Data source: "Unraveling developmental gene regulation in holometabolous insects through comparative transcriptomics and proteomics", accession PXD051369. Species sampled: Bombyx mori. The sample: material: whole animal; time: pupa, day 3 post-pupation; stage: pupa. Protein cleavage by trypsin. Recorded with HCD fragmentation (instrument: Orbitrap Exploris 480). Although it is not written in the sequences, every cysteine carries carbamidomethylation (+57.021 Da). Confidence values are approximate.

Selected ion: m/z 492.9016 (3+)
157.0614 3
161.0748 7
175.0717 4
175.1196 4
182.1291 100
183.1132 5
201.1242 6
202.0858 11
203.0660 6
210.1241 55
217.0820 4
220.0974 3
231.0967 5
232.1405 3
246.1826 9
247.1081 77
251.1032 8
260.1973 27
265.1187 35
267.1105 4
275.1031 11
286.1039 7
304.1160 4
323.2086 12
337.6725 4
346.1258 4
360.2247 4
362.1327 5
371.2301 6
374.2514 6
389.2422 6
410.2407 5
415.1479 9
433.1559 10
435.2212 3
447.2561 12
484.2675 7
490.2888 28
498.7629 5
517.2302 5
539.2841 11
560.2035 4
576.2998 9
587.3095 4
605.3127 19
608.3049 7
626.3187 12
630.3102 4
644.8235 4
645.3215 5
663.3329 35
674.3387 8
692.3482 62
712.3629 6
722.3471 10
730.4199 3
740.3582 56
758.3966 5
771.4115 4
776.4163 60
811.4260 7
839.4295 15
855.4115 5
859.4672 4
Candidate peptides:
  GMYEHELQDARK [0.90]
Modifications: none | Formula: C62H97N19O21S | Monoisotopic mass: 1475.6827 Da | Mass error: +0.2 ppm | Explained intensity: 4% | Backbone bonds with an ion: 5 of 11 | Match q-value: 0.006 | Protein: Lamin Dm0 (101743323, A0A8R1WPW6) | Taxon: Bombyx mori | Residues whose order the peaks leave open: G1-M2, Y3-E4, L7-D9, A10-K12
Peak identities: 161.0748 = a2 | 374.2514 = y3 | 498.7629 = y8 2+ | 644.8235 = y10 2+ | 645.3215 = y10 2+ M+1 | 730.4199 = y6 | 859.4672 = y7
Probably co-isolated: EYSDTELK, 2+, precursor 492.73. Ions: 260.1973 = y2 | 389.2422 = y3 | 490.2888 = y4 | 605.3127 = y5 | 692.3482 = y6 | 855.4115 = y7